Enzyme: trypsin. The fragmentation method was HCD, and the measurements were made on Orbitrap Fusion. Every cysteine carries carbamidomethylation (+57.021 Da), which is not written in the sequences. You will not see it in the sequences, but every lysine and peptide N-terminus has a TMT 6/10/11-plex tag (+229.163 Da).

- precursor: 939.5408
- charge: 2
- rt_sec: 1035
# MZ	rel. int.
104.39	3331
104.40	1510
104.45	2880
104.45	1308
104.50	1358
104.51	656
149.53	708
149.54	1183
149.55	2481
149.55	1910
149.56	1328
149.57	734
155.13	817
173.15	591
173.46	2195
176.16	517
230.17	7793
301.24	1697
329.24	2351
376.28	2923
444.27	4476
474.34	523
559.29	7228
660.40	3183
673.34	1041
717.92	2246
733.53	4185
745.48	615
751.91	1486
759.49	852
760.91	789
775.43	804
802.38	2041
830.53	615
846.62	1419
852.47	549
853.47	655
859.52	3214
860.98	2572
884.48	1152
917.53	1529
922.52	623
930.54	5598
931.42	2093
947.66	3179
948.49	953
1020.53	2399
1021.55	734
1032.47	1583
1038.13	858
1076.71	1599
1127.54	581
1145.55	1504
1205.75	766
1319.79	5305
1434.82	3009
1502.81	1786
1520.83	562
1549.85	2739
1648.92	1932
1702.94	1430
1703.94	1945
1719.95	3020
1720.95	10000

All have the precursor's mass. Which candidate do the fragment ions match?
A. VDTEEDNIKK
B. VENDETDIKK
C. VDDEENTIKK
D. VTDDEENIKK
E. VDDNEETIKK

E, namely VDDNEETIKK.

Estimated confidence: very strong
Fragment matches: 230.17: intact tag, 559.29: b3, 930.54: p-H2O++, 1319.79: y7, 444.27: b2, 733.53: y2, 660.40: y7++, 947.66: y4, 1434.82: y8, 376.28: y1, 1549.85: y9, 329.24: b1, 717.92: y8++, 931.42: b6, 802.38: b5, 1502.81: b9, 301.24: a1, 1076.71: y5, 1032.47: b7, 1145.55: b8, 751.91: b9++, 846.62: y3, 673.34: b4, 775.43: y9++, 1205.75: y6, 1127.54: b8-H2O